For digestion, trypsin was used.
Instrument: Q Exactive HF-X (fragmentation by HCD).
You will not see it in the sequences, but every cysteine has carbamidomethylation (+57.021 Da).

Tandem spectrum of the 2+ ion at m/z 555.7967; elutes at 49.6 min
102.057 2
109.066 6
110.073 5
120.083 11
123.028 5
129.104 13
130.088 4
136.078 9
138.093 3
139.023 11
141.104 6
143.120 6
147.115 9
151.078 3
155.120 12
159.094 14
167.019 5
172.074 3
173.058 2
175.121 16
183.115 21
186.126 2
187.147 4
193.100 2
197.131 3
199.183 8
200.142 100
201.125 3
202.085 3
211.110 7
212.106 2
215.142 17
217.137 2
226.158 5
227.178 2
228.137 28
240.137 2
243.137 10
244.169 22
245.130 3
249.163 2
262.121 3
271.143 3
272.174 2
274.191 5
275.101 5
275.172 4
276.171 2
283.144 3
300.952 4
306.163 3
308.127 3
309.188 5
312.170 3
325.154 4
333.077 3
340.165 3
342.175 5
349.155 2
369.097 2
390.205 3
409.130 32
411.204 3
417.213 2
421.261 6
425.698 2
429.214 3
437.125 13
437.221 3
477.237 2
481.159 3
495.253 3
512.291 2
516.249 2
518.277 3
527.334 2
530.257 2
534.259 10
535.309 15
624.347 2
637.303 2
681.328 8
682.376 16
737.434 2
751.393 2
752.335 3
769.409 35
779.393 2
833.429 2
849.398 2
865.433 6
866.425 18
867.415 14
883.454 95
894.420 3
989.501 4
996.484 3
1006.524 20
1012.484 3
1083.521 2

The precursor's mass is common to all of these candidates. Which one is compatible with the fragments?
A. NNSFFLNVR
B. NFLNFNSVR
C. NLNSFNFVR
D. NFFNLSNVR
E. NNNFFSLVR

Chosen: C (NLNSFNFVR).

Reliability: firm
Identified fragments: 120.083 immonium F, 175.121 y1, 200.142 a2, 202.085 int NS, 211.110 b2-NH3, 228.137 b2, 262.121 int FN, 274.191 y2, 325.154 b3-NH3, 349.155 int NSF, 411.204 b4-H2O, 421.261 y3, 429.214 b4, 518.277 y4-NH3, 535.309 y4, 682.376 y5, 751.393 y6-H2O, 769.409 y6, 866.425 y7-NH3, 883.454 y7